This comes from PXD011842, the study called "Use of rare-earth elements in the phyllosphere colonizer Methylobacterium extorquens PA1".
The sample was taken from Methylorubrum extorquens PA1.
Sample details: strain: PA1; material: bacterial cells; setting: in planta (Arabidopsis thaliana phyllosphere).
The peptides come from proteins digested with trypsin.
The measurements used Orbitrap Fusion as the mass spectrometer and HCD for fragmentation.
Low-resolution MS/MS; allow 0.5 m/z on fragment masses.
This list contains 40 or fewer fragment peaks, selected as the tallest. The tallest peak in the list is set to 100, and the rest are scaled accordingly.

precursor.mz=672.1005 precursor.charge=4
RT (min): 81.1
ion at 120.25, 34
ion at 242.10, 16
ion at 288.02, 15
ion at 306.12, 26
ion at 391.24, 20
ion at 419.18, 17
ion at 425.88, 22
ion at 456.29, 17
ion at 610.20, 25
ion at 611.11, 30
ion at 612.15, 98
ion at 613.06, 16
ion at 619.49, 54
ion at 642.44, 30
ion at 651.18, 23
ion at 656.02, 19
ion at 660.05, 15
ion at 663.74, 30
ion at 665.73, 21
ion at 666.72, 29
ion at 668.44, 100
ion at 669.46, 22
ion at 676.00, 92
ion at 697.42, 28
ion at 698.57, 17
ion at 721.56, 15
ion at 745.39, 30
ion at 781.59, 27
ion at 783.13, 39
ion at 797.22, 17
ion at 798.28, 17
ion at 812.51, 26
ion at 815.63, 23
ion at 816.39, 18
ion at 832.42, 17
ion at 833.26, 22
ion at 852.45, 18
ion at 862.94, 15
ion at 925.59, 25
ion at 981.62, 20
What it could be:
1. AGLPGILGDC[+57.0215]HASGTAIIEALGAEHVR	90%
PTMs: carbamidomethylation on C10; Elemental formula: C115H189N35O37S; Precursor mass error: +0.9 ppm; Backbone bonds with an ion: 8 of 26; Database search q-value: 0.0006
Peak labels: b3+ = 242.10; y5+ = 611.11; y6+ = 668.44; y6+ 13C = 669.46; y7+ = 781.59; y23+++ = 783.13; y16++ = 798.28; y24+++ = 815.63; y8+ = 852.45; y9+ = 981.62